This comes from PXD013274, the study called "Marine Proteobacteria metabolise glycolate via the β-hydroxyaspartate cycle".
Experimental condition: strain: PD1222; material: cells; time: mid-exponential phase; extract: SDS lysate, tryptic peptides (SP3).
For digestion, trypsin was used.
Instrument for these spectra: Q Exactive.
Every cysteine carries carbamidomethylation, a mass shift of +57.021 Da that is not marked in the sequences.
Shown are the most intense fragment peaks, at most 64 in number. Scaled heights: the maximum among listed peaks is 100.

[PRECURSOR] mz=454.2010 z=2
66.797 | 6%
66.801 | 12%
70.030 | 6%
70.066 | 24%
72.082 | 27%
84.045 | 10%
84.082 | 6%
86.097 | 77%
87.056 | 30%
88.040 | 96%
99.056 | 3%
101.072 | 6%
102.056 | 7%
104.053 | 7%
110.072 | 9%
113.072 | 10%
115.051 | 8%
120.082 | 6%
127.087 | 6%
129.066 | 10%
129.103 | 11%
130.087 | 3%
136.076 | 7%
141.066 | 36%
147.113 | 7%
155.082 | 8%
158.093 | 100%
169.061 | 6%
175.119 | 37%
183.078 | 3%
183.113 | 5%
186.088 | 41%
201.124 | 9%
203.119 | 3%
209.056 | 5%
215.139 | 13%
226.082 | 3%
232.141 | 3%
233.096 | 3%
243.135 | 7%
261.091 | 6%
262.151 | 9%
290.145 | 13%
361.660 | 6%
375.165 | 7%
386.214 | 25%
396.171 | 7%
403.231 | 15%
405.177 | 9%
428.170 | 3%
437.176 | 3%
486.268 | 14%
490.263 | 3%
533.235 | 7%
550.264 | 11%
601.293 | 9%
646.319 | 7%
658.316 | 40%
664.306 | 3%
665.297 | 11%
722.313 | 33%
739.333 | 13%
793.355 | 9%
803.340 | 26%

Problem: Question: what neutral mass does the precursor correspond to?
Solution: (m/z − 1.00728) × 2 = 906.387 Da.

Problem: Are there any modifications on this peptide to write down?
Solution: Yes, record oxidation on M5.

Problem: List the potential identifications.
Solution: NAGDM(+15.99)IDR (0.99)

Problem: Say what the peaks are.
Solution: 158.093 a2, 88.040 Imm-D, 86.097 Imm-L/I, 186.088 b2, 658.316 y6-CH4SO, 175.119 y1, 722.313 y6, 87.056 a1, 403.231 y3, 486.268 y4-CH4SO, 290.145 y2, 665.297 y5, 550.264 y4, 129.066 int(AG), 793.355 y7, 601.293 y5-CH4SO, 104.053 Imm-M, 533.235 y4-NH3, 361.660 y6 2+, 101.072 int(AG-CO), 169.061 b2-NH3, 226.082 b3-NH3

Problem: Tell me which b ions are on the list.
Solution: b2.